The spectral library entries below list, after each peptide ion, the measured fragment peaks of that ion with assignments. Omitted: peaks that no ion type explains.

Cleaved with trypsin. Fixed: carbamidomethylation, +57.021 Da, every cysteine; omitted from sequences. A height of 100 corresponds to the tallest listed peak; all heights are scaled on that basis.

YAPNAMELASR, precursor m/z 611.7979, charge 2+
136.075;68.6 = imm(Y)
158.093;4.7 = y1-NH3
175.119;24.3 = y1
184.108;15.6 = internal-PN-CO
207.112;50.3 = a2
212.102;65.6 = internal-PN
235.107;18.8 = b2
262.152;4.9 = y2
283.139;50.3 = internal-APN
333.187;23.1 = y3
414.178;4.4 = internal-PNAM
446.270;40.2 = y4
486.234;20.2 = y9-NH3(2+)
494.746;69.7 = y9(2+)
521.751;4.6 = y10-NH3(2+)
543.220;7.3 = internal-PNAME
575.313;59.0 = y5
706.353;57.9 = y6
777.390;81.6 = y7
891.432;100.0 = y8
971.456;5.1 = y9-NH3
988.484;87.9 = y9
ID confidence: almost certain, 99%

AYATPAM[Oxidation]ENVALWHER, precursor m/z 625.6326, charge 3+
136.076;100.0 = imm(Y)
173.092;8.7 = internal-AT
175.119;9.0 = y1
207.113;98.1 = a2
235.107;63.0 = b2
306.143;11.6 = b3
316.132;10.9 = internal-PAM[Oxidation]
441.220;28.4 = y3
627.298;39.7 = y4
702.852;27.2 = y12-CH4SO(2+)
734.850;38.3 = y12(2+)
735.352;41.8 = y12(2+) M+1
740.381;12.1 = y5
811.416;45.9 = y6
910.486;9.3 = y7
1024.529;9.7 = y8
1153.568;12.4 = y9
ID confidence: almost certain, 99%

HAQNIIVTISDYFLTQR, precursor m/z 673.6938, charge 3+
110.071;5.3 = imm(H)
120.081;8.8 = imm(F)
136.075;25.4 = imm(Y)
173.128;4.7 = internal-VT-CO
175.119;19.1 = y1
183.112;10.7 = internal-VT-H2O
187.144;25.1 = internal-TI-CO
201.123;9.0 = internal-VT
203.066;3.5 = internal-SD
209.103;8.5 = b2
215.139;8.8 = internal-TI
230.113;3.6 = internal-TQ
282.647;30.7 = b5(2+)
286.150;5.9 = y2-NH3
302.170;4.1 = internal-TIS
303.177;11.1 = y2
319.150;4.7 = b3-H2O
337.161;5.7 = b3
339.189;29.8 = b6(2+)
356.191;3.5 = internal-QNI
366.127;3.2 = internal-SDY
387.198;6.5 = y3-NH3
388.723;8.8 = b7(2+)
404.224;32.2 = y3
427.229;4.5 = internal-AQNI
430.241;23.0 = b8-H2O(2+)
439.248;14.1 = b8(2+)
451.204;34.5 = b4
486.785;5.5 = b9-H2O(2+)
513.197;3.4 = internal-SDYF
517.308;33.1 = y4
536.292;12.2 = a5
539.302;1.7 = b10(2+)
546.277;2.0 = b5-H2O
547.261;4.6 = b5-NH3
564.287;100.0 = b5
647.347;1.8 = y5-NH3
649.376;6.4 = a6
660.344;4.2 = b6-NH3
664.376;46.3 = y5
677.371;68.3 = b6
748.443;3.0 = a7
776.439;34.3 = b7
827.439;53.3 = y6
859.476;43.2 = b8-H2O
877.487;17.8 = b8
942.465;38.3 = y7
972.565;3.0 = b9-H2O
1011.488;5.6 = y8-H2O
1029.497;99.6 = y8
1142.580;16.9 = y9
1192.630;8.1 = b11
1225.612;1.8 = y10-H2O
1243.630;26.6 = y10
1342.694;13.7 = y11
ID confidence: almost certain, 99%

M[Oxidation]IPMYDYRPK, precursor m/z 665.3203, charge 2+
129.102;3.4 = y1-H2O
136.076;2.6 = imm(Y)
201.106;14.9 = internal-PM-CO
229.100;11.2 = internal-PM
233.131;100.0 = a2
261.126;11.2 = b2
358.179;2.8 = b3
400.263;3.2 = y3
507.189;3.0 = internal-PMYD
535.259;28.0 = y8(2+)
563.329;39.0 = y4
678.354;8.9 = y5
826.350;3.4 = internal-PMYDYR
841.420;27.8 = y6
972.458;10.7 = y7
1069.511;98.6 = y8
ID confidence: almost certain, 99%

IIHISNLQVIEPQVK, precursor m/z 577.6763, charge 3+
101.071;12.8 = imm(Q)
102.055;6.3 = imm(E)
110.071;15.4 = imm(H)
129.102;15.3 = y1-H2O
130.086;8.7 = y1-NH3
147.113;16.2 = y1
199.180;7.7 = a2
200.139;9.0 = internal-NL-CO
215.139;12.9 = internal-IE-CO
226.118;33.0 = internal-PQ
228.134;7.6 = internal-NL
242.149;7.2 = internal-LQ
243.133;13.8 = internal-IE
246.181;10.7 = y2
251.150;9.2 = internal-IH
325.186;22.7 = internal-PQV
341.217;12.2 = internal-LQV
357.212;6.9 = y6(2+)
364.233;29.7 = b3
374.237;6.4 = y3
396.242;7.8 = b7(2+)
452.223;5.6 = internal-HISN
460.274;9.6 = b8(2+)
471.291;100.0 = y4
477.317;15.1 = b4
564.350;7.4 = b5
582.324;19.7 = y5-H2O
600.333;17.7 = y5
660.385;22.1 = b6-H2O
678.391;46.6 = b6
713.417;44.0 = y6
791.475;23.9 = b7
812.485;33.9 = y7
919.534;21.0 = b8
923.520;7.5 = y8-NH3
1018.601;5.7 = b9
ID confidence: almost certain, 99%